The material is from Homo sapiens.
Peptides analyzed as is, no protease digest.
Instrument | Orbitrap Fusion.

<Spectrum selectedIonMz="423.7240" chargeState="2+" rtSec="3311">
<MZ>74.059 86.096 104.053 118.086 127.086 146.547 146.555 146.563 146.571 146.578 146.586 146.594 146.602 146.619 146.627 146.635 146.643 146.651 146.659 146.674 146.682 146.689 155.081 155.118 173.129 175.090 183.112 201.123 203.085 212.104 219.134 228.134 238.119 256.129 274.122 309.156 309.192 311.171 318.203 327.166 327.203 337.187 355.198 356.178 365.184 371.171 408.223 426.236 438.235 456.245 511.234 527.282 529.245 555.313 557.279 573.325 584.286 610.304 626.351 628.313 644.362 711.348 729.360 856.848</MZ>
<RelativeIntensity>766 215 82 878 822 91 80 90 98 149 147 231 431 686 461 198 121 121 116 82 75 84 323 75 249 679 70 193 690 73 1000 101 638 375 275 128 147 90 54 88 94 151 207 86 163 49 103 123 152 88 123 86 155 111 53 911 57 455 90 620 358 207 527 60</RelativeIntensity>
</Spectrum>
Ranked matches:
#1 AMAPGTVTV, 0.99
Modifications: none
Chemical formula: C36H63N9O12S
Monoisotopic mass: 845.4317 Da
Backbone bonds with an ion: 6 of 8
From protein: Zinc finger protein ZFAT (ZFAT, Q9P243)
Organism: Homo sapiens
Residues whose order the peaks leave open: A1-M2, G5-T6
Ions assigned: 74.06 imm. T, 104.05 imm. M, 118.09 y1, 127.09 int PG-CO, 155.08 int PG, 175.09 a2, 201.12 y2-H2O, 203.09 b2, 219.13 y2, 238.12 int PGT-H2O, 256.13 int PGT, 274.12 b3, 318.20 y3, 327.17 int APGT, 355.20 int PGTV, 371.17 b4, 456.25 int PGTVT, 511.23 b6-H2O, 529.25 b6, 555.31 y6-H2O, 573.33 y6, 610.30 b7-H2O, 626.35 y7-H2O, 628.31 b7, 644.36 y7, 711.35 b8-H2O, 729.36 b8